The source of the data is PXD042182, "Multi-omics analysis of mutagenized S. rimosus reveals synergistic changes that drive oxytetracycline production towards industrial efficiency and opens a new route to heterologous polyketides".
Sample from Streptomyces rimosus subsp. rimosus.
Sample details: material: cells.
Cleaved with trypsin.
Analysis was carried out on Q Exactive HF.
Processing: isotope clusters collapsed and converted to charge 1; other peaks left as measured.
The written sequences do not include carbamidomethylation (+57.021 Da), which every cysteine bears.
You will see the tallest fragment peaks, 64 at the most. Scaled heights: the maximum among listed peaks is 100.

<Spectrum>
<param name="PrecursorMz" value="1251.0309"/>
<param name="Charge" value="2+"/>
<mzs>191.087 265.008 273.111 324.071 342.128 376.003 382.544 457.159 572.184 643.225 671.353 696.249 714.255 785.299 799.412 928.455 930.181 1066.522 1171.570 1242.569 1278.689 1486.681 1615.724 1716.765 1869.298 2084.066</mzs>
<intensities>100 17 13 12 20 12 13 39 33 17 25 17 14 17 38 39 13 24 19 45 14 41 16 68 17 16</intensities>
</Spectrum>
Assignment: APDEDDAATEEDAGSVEGAGATSHAK (90%)
Modifications: none; Formula: C99H153N29O47; Monoisotopic mass: 2500.0474 Da; Matched intensity: 55%; Backbone bonds with an ion: 9 of 25; Protein match: Cellulose-binding protein (SRIMR7_24525, A0ABY3Z595); Neutral mass: 2500.047 Da
Annotated peaks:
- internal PDED, 457.159
- internal PDEDD, 572.184
- b6, 643.225
- y7, 671.353
- b7-18, 696.249
- b7, 714.255
- b8, 785.299
- y9, 799.412
- y10, 928.455
- y13, 1171.570
- y16, 1486.681
- y17, 1615.724
- y18, 1716.765